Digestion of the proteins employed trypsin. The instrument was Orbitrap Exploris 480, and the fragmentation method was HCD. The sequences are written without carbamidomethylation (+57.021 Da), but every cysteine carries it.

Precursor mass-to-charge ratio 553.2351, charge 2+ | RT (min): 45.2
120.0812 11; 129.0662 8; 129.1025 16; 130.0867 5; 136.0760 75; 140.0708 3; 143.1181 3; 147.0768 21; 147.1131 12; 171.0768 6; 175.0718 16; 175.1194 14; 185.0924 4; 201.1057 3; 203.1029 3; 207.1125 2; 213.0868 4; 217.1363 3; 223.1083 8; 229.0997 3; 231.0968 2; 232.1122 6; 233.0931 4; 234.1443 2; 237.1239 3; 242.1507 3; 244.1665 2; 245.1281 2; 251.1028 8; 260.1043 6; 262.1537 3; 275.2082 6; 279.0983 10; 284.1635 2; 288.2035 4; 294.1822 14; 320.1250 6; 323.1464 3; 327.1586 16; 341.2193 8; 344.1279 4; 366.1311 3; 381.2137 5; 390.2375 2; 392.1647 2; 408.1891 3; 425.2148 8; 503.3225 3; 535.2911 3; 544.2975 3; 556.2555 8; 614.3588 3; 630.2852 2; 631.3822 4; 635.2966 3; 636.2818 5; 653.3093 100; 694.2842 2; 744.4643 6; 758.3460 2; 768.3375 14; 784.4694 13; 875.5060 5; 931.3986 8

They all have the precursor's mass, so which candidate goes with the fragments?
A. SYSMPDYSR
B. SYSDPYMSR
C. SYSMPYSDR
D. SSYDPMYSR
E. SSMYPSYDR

D

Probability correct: 99%
Peak identities: {"175.12": "y1+ +R", "262.15": "y2+ +S", "425.21": "y3+ +Y", "556.26": "y4+ +M", "653.31": "y5+ +P", "327.16": "y5++", "768.34": "y6+ +D", "931.40": "y7+ +Y", "175.07": "b2+ +SS", "245.13": "y2-NH3+", "408.19": "y3-NH3+", "635.30": "y5-H2O+", "636.28": "y5-NH3+", "320.13": "b3-H2O+", "147.08": "a2+", "185.09": "DP-CO internal", "201.11": "PM-CO internal", "213.09": "DP internal", "223.11": "SY-CO internal", "229.10": "PM internal", "233.09": "SY-H2O internal", "251.10": "SY internal", "279.10": "YD internal", "344.13": "DPM internal", "366.13": "SYD internal", "392.16": "PMY internal", "136.08": "immonium Y"}